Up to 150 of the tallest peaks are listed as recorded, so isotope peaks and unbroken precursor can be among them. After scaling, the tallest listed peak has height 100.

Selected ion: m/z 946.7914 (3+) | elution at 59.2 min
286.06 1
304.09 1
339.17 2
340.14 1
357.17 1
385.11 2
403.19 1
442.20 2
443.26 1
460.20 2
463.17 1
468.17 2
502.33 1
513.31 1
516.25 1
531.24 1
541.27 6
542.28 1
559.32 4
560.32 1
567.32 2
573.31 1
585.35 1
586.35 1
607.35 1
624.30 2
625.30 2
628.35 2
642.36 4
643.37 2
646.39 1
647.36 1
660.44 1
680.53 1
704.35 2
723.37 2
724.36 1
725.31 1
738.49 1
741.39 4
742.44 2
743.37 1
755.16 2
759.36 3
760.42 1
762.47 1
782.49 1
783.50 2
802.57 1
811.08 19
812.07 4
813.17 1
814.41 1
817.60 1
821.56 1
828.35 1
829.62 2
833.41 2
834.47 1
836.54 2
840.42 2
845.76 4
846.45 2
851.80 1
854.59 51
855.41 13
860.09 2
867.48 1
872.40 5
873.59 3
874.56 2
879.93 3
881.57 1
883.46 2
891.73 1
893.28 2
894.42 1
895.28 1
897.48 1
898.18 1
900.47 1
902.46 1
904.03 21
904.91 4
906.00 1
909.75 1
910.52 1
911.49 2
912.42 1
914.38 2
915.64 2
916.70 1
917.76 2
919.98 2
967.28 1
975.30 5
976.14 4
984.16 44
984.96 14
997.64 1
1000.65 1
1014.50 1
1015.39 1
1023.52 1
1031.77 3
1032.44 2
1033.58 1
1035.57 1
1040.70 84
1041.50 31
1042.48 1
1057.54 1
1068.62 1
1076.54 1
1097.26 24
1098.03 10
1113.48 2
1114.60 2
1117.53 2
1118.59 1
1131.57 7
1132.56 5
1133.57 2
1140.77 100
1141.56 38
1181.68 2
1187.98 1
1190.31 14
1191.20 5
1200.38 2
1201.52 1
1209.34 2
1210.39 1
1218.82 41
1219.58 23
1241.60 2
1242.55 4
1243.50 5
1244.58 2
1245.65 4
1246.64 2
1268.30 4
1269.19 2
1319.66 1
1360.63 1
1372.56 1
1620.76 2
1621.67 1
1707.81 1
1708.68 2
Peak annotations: 1245.65: y10+; 1620.76: y13+; 811.08: y13++; 854.59: y14++; 904.03: y15++; 984.16: y16++; 1040.70: y17++; 1097.26: y18++; 1140.77: y19++; 1190.31: y20++; 1268.30: y22++; 759.36: b8+; 872.40: b9+; 1032.44: b10+; 1131.57: b11+; 911.49: y7-H2O+; 442.20: b5-H2O+; 741.39: b8-H2O+; 1113.48: b11-H2O+; 1218.82: y21++ or b22++; 742.44: b8-H2O+ iso1; 760.42: b8+ iso1; 873.59: b9+ iso1; 912.42: y7-H2O+ iso1; 1033.58: b10+ iso1; 1114.60: b11-H2O+ iso1; 1132.56: b11+ iso1; 1246.64: y10+ iso1; 1621.67: y13+ iso1
Putative peptide: SDTVGVSILC[Carbamidomethyl]VSPYDQSTFHELQQK
Match confidence: 99%
Formula: C123H192N32O43S
Monoisotopic mass: 2837.3542 Da
Precursor mass error: -0.6 ppm
Protein: ATP-dependent RNA helicase (TCDM_04530, V5BGH6)
Protein's organism: Trypanosoma cruzi
Neutral mass: 2837.352 Da
Stretches of unproven order: S1-T3, V4-G5, P13-D15, Q16-K25

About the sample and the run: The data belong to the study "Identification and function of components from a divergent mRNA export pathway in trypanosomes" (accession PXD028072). The sample derives from Trypanosoma cruzi Dm28c. Conditions of this sample: strain: Dm28c; genotype: wild type. The enzyme used for digestion was trypsin. Mass spectrometer used: LTQ Orbitrap XL ETD. Fragment tolerance: 0.5 m/z.